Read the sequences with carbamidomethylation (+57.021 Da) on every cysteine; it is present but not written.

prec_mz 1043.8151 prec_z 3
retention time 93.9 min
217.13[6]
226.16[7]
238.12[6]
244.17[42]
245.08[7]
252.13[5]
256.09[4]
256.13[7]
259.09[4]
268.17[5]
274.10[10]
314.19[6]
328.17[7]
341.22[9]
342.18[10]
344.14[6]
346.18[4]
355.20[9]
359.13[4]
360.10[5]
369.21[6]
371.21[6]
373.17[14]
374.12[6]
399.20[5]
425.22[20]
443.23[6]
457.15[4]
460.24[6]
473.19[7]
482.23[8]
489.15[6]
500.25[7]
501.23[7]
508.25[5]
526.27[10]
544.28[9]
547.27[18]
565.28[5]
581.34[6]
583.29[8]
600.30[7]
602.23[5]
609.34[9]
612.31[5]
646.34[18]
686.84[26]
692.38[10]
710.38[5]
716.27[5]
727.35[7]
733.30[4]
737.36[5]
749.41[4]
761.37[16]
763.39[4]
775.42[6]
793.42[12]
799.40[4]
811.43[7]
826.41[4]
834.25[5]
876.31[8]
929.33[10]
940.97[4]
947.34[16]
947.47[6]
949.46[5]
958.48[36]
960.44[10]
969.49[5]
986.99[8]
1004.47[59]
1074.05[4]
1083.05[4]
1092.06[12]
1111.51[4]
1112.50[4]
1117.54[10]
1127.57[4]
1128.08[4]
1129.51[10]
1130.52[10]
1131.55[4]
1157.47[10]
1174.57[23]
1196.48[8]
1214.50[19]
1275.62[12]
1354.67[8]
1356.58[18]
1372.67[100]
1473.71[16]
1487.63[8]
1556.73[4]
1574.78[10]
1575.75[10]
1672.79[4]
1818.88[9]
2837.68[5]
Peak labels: 244.17 y2 | 460.24 y4 | 547.27 y5 | 646.34 y6 | 761.37 y7 | 1004.47 y9 | 1117.54 y10 | 1174.57 y11 | 1275.62 y12 | 1372.67 y13 | 686.84 y13++ | 1473.71 y14 | 737.36 y14++ | 1574.78 y15 | 1818.88 y17 | 958.48 y18++ | 986.99 y19++ | 1092.06 y21++ | 1127.57 y22++ | 344.14 b3 | 473.19 b4 | 602.23 b5 | 716.27 b7 | 876.31 b8 | 947.34 b9 | 1157.47 b11 | 1214.50 b12 | 226.16 y2-H2O | 355.20 y3-H2O | 1354.67 y13-H2O | 949.46 y18-H2O++ | 1083.05 y21-H2O++ | 929.33 b9-H2O | 1196.48 b12-H2O | 238.12 internal-PTG-H2O | 245.08 internal-DE | 252.13 internal-GPP | 256.13 internal-PTG | 259.09 internal-EE | 268.17 internal-PLG | 328.17 internal-PFT-H2O | 342.18 internal-PPF | 346.18 internal-PFT | 359.13 internal-GWD | 360.10 internal-DDE | 369.21 internal-PTGI | 374.12 internal-DEE | 399.20 internal-GPPF | 443.23 internal-PPFT | 489.15 internal-DDEE | 544.28 internal-PPFTT | 609.34 internal-PLGPPF
Peptide: LDDEEGGCAPLGPPFTTPTGIGWDVSSEPK
P(correct): 99%
Modifications: only the fixed ones | Formula: C137H205N33O49S | Monoisotopic mass: 3128.4285 Da | Error: -1.6 ppm | Explained intensity: 67% | Bonds covered: 21 of 29 | Source protein: Uncharacterized protein (PANT1444_LOCUS19374, A0A7S0NE89) | Position in protein: 90-119 | Residues whose order the peaks leave open: L1-D3, P10-L11, P14-F15, G22-W23, S27-E28, P29-K30

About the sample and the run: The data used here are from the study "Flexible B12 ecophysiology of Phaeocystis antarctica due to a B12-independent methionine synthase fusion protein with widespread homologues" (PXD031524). Derived from Phaeocystis antarctica. The study examines how the Antarctic haptophyte Phaeocystis antarctica responds to a matrix of iron and vitamin B12 conditions, testing whether it requires B12. Cultures were analysed by label-free shotgun proteomics with proteogenomics, which detected a B12-independent methionine synthase fusion protein (MetE-fusion). Protease for the digest: trypsin. Mass spectrometer used: Q Exactive.